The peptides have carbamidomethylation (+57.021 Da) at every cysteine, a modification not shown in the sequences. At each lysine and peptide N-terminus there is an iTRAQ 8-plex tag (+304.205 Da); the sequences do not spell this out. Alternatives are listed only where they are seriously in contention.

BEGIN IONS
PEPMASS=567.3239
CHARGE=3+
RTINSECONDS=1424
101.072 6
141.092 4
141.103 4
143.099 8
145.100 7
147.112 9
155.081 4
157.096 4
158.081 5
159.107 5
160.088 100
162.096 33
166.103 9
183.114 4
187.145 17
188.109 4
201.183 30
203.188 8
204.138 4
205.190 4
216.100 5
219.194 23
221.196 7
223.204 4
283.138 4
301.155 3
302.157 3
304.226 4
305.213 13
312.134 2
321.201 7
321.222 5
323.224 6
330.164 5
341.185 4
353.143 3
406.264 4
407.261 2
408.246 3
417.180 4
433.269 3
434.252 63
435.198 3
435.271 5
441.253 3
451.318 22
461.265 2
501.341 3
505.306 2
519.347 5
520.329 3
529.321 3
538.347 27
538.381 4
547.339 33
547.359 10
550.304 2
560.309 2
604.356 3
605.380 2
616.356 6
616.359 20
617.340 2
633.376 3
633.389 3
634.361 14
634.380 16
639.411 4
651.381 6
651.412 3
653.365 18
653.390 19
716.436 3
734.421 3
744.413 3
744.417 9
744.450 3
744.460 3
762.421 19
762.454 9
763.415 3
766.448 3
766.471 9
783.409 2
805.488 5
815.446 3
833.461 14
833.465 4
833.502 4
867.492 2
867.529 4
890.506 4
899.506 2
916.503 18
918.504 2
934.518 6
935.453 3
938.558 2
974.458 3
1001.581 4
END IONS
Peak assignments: imm(Q) (101.072), intact tag (305.213), internal TID (330.164), a1 (406.264), b1 (434.252), y1 (451.318), y6-NH3 2+ (461.265), a2 (519.347), b2-H2O (529.321), y2 (538.347), b2 (547.339), b3-H2O (616.359), b3 (634.380), y3 (653.365), b4-H2O (744.417), b4 (762.421), y4 (766.471), b5-H2O (815.446), b5 (833.465), y5 (867.492), b6-H2O (916.503), b6 (934.518), y6 (938.558)
Peptide candidates: {"ELSQATIDSK": "99%"}
PTMs: only the fixed ones | Calculated mass: 1698.9613 Da | Mass error: -6.7 ppm | Explained intensity: 37% | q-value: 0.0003 | Order not shown by the fragments: none

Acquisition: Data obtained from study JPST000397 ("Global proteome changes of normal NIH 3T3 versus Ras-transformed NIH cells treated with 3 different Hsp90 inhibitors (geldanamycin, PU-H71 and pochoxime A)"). Source organism: Mus musculus. Recorded for this sample: material: cultured fibroblast cells; time: 24 h treatment; medium: DMEM with 10% fetal bovine serum; mixed in run: normal NIH-3T3 and Ras-transformed NIH-3T3 cells treated with vehicle (DMSO), geldanamycin, PU-H71 or pochoxime A. The peptides come from proteins digested with trypsin. MS instrument: TripleTOF 5600.